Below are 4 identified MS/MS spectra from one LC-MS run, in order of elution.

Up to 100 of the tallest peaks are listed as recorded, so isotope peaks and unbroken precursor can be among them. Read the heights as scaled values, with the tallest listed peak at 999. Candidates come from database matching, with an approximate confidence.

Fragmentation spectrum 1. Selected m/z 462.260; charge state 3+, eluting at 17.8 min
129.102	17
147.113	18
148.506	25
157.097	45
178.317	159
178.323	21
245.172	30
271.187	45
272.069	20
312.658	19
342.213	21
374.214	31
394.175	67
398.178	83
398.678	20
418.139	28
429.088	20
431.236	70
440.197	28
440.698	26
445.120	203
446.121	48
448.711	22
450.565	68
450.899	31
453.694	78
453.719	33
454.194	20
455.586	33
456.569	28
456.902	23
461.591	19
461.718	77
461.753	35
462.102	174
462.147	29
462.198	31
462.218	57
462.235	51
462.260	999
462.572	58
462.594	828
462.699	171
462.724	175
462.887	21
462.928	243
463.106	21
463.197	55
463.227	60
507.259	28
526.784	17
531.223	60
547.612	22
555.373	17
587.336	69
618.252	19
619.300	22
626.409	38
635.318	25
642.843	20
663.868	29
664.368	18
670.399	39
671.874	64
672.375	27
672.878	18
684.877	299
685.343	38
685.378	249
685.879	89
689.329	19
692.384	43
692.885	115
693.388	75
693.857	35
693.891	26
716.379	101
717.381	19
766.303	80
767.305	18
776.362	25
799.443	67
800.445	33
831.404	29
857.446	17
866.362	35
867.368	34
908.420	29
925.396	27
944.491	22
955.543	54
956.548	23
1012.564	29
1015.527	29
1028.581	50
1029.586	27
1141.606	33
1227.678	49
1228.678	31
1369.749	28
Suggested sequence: RAEGREDIAIVR
Est. probability: 99%
Modified residues: none
Molecular formula: C57H101N21O19
Intensity explained: 41%
Bond coverage: 9 of 11
Order not shown by the fragments: R1-A2, I10-V11
Marked peaks:
- 462.260: precursor^3
- 462.594: precursor^3 iso1
- 692.885: precursor^2
- 716.379: c6
- 693.388: precursor^2 iso1
- 431.236: c4
- 587.336: c5
- 799.443: z7
- 955.543: z8
- 1028.581: y9
- 1227.678: c11
- 800.445: z7+H
- 1141.606: z10
- 374.214: c3
- 1228.678: c11 iso1
- 245.172: c2
- 831.404: c7
- 1012.564: z9
- 1015.527: c9
- 1029.586: y9 iso1
- 693.891: precursor^2 iso2
- 956.548: z8+H
- 944.491: c8
- 717.381: c6 iso1
- 555.373: z5

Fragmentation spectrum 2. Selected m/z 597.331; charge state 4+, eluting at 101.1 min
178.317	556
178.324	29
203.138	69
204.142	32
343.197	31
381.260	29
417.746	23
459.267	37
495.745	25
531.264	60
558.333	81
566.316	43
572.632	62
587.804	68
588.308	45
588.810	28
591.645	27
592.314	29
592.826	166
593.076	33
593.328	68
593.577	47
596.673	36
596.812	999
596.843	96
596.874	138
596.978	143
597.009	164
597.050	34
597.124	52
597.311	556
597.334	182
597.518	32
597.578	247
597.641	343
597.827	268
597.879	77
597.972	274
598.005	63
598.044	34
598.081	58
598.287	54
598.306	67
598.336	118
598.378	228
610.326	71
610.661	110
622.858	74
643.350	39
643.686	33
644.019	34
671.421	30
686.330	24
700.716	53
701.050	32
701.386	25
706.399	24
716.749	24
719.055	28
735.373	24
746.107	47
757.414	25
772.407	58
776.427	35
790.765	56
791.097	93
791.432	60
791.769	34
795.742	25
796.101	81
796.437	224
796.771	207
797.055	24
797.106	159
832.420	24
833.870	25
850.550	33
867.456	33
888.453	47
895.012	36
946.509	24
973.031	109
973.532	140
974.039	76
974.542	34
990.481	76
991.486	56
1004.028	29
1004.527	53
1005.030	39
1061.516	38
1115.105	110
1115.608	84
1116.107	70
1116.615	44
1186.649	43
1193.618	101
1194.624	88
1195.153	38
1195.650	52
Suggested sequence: HLIDKHALDALGPNGYLVNIGR
Est. probability: 90%
Modified residues: none
Molecular formula: C107H172N32O30
Intensity explained: 27%
Bond coverage: 10 of 21
Order not shown by the fragments: H1-I3, K5-A10, G12-G15, N19-I20
Marked peaks:
- 796.437: precursor^3 iso1
- 796.771: precursor^3 iso2
- 592.826: precursor-H2O^4
- 797.106: precursor^3 iso3
- 973.532: c18^2 iso1
- 1115.105: c21^2
- 610.661: b17^3 iso1
- 973.031: c18^2
- 1115.608: c21^2 iso1
- 558.333: y5
- 796.101: precursor^3
- 974.039: c18^2 iso2
- 622.858: c11^2
- 610.326: b17^3
- 1116.107: c21^2 iso2
- 593.328: precursor-NH3^4 iso1
- 572.632: b16^3
- 1004.527: z19^2 iso1
- 593.577: precursor-NH3^4 iso2
- 1116.615: c21^2 iso3
- 566.316: c10^2
- 1005.030: z19^2 iso2
- 643.350: b18^3
- 459.267: y4
- 974.542: c18^2 iso3
- 644.019: b18^3 iso2
- 593.076: precursor-NH3^4
- 643.686: b18^3 iso1
- 671.421: y6
- 1004.028: z19^2
- 381.260: c3
- 719.055: b20^3
- 946.509: z18^2
- 417.746: y7^2

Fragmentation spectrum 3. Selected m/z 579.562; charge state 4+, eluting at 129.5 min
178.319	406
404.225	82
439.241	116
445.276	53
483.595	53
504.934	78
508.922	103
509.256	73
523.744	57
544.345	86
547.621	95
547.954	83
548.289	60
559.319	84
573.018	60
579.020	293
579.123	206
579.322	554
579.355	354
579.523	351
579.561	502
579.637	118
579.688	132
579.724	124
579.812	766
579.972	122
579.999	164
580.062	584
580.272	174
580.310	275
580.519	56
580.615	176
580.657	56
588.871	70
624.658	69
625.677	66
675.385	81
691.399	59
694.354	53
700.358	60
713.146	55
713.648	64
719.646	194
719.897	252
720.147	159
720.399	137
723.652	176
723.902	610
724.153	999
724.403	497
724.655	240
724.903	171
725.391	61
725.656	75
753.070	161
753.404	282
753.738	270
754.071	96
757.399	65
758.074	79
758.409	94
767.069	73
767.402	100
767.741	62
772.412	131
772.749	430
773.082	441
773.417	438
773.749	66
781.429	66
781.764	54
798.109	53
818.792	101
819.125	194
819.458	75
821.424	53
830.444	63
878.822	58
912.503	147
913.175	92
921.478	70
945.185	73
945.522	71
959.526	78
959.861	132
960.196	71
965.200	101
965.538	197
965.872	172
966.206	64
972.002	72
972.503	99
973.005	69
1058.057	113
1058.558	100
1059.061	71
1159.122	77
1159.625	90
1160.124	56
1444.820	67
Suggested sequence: EKVTFSHC(cam)VPTILQMVLNAK
Est. probability: 90%
Modified residues: carbamidomethylation on C8
Molecular formula: C103H171N27O29S2
Intensity explained: 11%
Bond coverage: 8 of 19
Order not shown by the fragments: E1-V3, F5-I12, L17-N18, A19-K20
Marked peaks:
- 579.561: precursor^4
- 772.412: precursor^3
- 1058.057: c18^2
- 1058.558: c18^2 iso1
- 972.503: z17^2 iso1
- 547.621: b14^3
- 544.345: y5
- 547.954: b14^3 iso1
- 675.385: y6
- 504.934: b13^3
- 972.002: z17^2
- 1059.061: c18^2 iso2
- 921.478: z16^2
- 973.005: z17^2 iso2
- 548.289: b14^3 iso2
- 700.358: b12^2
- 445.276: y4

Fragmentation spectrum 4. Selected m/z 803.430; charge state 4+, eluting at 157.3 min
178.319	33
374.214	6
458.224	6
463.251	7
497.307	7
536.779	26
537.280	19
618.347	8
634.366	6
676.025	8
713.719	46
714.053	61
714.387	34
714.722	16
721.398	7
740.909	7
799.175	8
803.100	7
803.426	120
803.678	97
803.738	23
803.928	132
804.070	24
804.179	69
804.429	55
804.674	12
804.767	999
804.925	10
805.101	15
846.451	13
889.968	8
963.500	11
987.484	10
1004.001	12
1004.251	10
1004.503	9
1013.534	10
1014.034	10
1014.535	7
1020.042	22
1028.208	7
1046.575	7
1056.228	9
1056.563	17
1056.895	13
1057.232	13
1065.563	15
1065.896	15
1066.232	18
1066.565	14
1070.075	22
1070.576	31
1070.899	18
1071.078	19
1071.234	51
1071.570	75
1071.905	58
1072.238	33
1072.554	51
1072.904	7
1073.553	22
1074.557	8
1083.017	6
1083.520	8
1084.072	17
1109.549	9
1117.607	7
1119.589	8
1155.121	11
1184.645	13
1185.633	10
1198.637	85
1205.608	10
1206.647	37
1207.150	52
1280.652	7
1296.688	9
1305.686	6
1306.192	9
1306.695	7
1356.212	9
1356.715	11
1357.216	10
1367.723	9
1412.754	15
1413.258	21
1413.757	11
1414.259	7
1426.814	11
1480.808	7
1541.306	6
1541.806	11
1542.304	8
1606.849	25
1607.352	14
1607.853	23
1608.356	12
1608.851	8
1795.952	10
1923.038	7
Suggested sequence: HKLAVSTLEDLAQGSFQTVIPEIDTLDAAK
Est. probability: 90%
Modified residues: none
Molecular formula: C142H232N36O48
Intensity explained: 37%
Bond coverage: 8 of 29
Order not shown by the fragments: H1-G14, S15-V19, P21-E22, I23-D24, D27-A29
Marked peaks:
- 803.928: precursor^4 iso2
- 803.426: precursor^4
- 803.678: precursor^4 iso1
- 1071.570: precursor^3 iso2
- 804.179: precursor^4 iso3
- 714.053: b20^3 iso1
- 1071.905: precursor^3 iso3
- 1071.234: precursor^3 iso1
- 1072.554: y10
- 713.719: b20^3
- 714.387: b20^3 iso2
- 536.779: y10^2
- 1073.553: y10 iso1
- 1413.258: c26^2 iso1
- 537.280: y10^2 iso1
- 1070.899: precursor^3
- 714.722: b20^3 iso3
- 1412.754: c26^2
- 846.451: y8
- 1356.715: c25^2 iso1
- 1413.757: c26^2 iso2
- 1541.806: c29^2 iso1
- 1014.034: b19^2 iso1
- 1185.633: y11
- 1013.534: b19^2
- 1357.216: c25^2 iso2
- 1356.212: c25^2
- 1306.192: c24^2 iso1
- 618.347: y6
- 799.175: precursor-NH3^4
- 1542.304: c29^2 iso2
- 676.025: b19^3
- 1074.557: y10 iso2
- 1014.535: b19^2 iso2
- 1414.259: c26^2 iso3
- 1306.695: c24^2 iso2
- 740.909: c14^2
- 1480.808: c14
- 1305.686: c24^2
- 1541.306: c29^2

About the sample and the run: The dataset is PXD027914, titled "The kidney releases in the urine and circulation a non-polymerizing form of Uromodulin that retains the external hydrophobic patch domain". The sample was digested using trypsin. Precursors were fragmented using EThcD.